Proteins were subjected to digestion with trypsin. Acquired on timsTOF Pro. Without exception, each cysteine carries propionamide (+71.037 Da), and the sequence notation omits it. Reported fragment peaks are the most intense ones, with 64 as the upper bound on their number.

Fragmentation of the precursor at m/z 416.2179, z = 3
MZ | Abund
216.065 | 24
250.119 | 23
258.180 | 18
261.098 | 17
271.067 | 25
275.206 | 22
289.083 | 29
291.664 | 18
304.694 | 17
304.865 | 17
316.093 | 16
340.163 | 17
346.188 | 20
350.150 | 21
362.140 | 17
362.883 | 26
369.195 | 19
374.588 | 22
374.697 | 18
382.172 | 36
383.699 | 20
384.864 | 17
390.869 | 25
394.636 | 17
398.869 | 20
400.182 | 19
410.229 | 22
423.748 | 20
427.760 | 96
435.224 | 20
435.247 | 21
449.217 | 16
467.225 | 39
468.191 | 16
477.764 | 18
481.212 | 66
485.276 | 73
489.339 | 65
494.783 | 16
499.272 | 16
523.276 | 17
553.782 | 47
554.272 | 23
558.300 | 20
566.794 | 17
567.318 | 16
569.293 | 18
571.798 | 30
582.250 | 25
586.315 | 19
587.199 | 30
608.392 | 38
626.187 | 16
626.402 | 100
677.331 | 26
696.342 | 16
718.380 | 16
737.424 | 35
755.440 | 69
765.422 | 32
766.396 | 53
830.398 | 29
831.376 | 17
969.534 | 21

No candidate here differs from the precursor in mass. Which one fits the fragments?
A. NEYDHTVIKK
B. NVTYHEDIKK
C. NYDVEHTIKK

The peptide is NYDVEHTIKK (C).

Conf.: near certain, 99%
Peaks accounted for: 275.206 y(2); 489.339 y(4); 626.402 y(5); 755.440 y(6); 427.760 y(7)^2+; 969.534 y(8); 485.276 y(8)^2+; 566.794 y(9)^2+; 258.180 y(2)-NH3; 608.392 y(5)-H2O; 304.694 y(5)-H2O^2+; 737.424 y(6)-H2O; 558.300 y(9)-NH3^2+; 250.119 a(2); 467.225 int. VEHT